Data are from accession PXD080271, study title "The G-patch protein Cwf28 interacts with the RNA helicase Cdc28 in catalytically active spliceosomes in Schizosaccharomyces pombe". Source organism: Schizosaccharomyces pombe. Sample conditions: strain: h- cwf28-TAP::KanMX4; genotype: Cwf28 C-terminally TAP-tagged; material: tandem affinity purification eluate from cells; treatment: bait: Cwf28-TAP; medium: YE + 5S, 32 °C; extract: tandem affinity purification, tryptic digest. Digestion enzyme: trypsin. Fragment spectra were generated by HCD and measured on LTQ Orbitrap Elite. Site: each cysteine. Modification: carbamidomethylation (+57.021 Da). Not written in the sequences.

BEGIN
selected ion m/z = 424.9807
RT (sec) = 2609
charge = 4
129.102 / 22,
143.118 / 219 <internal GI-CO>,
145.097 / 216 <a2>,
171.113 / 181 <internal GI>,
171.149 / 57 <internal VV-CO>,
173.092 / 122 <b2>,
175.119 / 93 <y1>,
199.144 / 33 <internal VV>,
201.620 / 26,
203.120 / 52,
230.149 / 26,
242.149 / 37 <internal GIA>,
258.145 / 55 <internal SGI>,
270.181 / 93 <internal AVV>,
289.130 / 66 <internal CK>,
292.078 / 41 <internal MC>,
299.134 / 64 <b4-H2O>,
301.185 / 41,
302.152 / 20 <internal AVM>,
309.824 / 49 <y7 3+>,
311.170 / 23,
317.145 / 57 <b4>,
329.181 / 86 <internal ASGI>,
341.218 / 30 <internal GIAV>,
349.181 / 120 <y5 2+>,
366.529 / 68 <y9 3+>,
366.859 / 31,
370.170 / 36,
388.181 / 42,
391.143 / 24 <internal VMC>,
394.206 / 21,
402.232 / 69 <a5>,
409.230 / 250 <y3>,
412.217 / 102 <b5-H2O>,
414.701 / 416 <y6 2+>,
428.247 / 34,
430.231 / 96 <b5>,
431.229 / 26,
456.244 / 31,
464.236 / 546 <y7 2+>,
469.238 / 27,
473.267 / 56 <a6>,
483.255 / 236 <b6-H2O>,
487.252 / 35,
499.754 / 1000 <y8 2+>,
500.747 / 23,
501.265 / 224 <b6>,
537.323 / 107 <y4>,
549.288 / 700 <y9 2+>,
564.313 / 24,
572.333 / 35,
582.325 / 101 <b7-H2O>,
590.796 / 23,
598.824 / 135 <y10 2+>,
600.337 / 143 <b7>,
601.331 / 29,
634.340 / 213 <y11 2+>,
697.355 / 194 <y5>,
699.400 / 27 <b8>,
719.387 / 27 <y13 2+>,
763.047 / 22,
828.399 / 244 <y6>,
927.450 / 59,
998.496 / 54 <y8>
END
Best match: TASGIAVVAVMCKPHR (secure)
Mass error: +1.4 ppm
Matched intensity: 91%
Protein match: Elongator complex protein 3 (elp3, O14023)
Protein's organism: Schizosaccharomyces pombe
Order not shown by the fragments: T1-A2, P14-H15